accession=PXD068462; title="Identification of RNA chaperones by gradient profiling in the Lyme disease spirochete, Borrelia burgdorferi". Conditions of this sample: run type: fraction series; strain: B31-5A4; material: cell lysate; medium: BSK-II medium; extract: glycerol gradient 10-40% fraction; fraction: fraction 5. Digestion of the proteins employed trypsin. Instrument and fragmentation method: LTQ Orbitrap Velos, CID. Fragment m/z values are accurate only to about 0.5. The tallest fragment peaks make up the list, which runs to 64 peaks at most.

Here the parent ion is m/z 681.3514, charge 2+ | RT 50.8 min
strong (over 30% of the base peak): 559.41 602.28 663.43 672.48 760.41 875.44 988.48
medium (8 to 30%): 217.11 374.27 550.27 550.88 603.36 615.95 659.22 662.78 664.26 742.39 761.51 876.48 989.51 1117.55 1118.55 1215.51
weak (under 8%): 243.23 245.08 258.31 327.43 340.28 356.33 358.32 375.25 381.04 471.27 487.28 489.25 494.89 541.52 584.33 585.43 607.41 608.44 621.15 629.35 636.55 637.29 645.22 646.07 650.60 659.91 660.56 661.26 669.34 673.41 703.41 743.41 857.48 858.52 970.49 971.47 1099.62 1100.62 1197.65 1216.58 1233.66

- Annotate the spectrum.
  703.41 is y6, 760.41 is y7 +G, 875.44 is y8 +D, 988.48 is y9 +L, 494.89 is y9++, 1117.55 is y10 +E, 559.41 is y10++, 615.95 is y11++ +L, 245.08 is b2 +ML, 374.27 is b3 +E, 659.22 is b6 +LDG, 1215.51 is b11, 970.49 is y9-H2O, 1099.62 is y10-H2O, 550.27 is y10-H2O++, 1197.65 is b11-H2O, 217.11 is a2, 602.28 is b5 or y5, 742.39 is y7-H2O or b7-H2O, 672.48 is precursor-H2O++, 375.25 is b3 isotope, 761.51 is y7 isotope, 876.48 is y8 isotope, 989.51 is y9 isotope, 1118.55 is y10 isotope, 1216.58 is b11 isotope

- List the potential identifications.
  {"MLELDGTPTKEK": "firm, 99%"}

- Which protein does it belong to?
  Enolase (eno, O51312), residues 95 to 106.

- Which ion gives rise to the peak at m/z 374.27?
  m/z: 374.27 | Ion: b3 | Description: the first 3 residues (MLE), charge 1+

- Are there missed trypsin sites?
  Yes, 1; the enzyme did not cut after K10.